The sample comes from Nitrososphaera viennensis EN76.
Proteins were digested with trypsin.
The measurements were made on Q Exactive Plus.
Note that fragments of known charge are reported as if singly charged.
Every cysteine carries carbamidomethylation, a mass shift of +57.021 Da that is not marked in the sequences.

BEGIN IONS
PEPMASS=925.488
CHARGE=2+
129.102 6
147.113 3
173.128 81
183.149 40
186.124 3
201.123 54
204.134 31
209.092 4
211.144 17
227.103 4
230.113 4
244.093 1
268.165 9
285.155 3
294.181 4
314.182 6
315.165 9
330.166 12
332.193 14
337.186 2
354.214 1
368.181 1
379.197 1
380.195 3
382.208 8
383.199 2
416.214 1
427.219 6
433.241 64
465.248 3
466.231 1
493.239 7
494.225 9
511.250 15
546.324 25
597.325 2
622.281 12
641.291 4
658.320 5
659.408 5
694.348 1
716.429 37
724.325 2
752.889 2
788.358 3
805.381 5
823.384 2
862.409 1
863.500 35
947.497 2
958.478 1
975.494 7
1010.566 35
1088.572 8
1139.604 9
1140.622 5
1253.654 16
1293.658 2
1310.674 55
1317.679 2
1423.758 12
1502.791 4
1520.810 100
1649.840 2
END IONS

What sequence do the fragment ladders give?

With a charge of 2+, the precursor at m/z 925.488 amounts to 1848.961 Da as a neutral molecule.

With water plus a proton (19.018) as the starting point, the y ladder from the C-terminus reads:
y1 147.113: +128.095 = K
y2 204.134: +57.021 = G
y3 332.193: +128.059 = Q
y4 433.241: +101.048 = T
y5 546.324: +113.083 = L/I
y6 659.408: +113.084 = L/I
y7 716.429: +57.021 = G
y8 863.500: +147.071 = F
y9 1010.566: +147.066 = F
y10 1139.604: +129.038 = E
y11 1253.654: +114.050 = N
y12 1310.674: +57.020 = G
y13 1423.758: +113.084 = L/I
y14 1520.810: +97.052 = P
y15 1649.840: +129.030 = E
What is left from the last y ion to MH+: 200.13 = a gap that could be L/I + S, or T + V

b series, reading in from the N-terminus, initial value a proton (1.007):
b2 201.123: +200.116 = a gap that could be L/I + S, or T + V
b3 330.166: +129.043 = E
b4 427.219: +97.053 = P
b6 597.325: +170.106 = a gap that could be A + V, or G + L/I

Reading, N- to C-terminus: <200.116>EPLGNEFFGLLTQGK (unresolved stretches are given as masses). Each L may be isoleucine.

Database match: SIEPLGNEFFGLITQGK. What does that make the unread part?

SI accounts for the 200.116 gap (calc. 200.116).
Whole peptide: calculated 1848.962 Da, measured 1848.961.

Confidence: confident, 99%
What each peak is:
129.102 → y1-H2O+
147.113 → y1+
173.128 → a2+
183.149 → PL-CO internal
186.124 → y2-H2O+
201.123 → b2+
204.134 → y2+
209.092 → EP-H2O internal
211.144 → PL internal
227.103 → EP internal
230.113 → TQ internal
244.093 → NE internal
268.165 → PLG internal
285.155 → LGN internal
314.182 → y3-H2O+
315.165 → y3-NH3+
330.166 → b3+
332.193 → y3+
382.208 → PLGN internal
416.214 → y4-NH3+
427.219 → b4+
433.241 → y4+
465.248 → FFGL internal
511.250 → PLGNE internal
546.324 → y5+
597.325 → b6+
658.320 → PLGNEF internal
659.408 → y6+
716.429 → y7+
823.384 → b8-NH3+
863.500 → y8+
1010.566 → y9+
1139.604 → y10+
1253.654 → y11+
1293.658 → y12-NH3+
1310.674 → y12+
1423.758 → y13+
1502.791 → y14-H2O+
1520.810 → y14+
1649.840 → y15+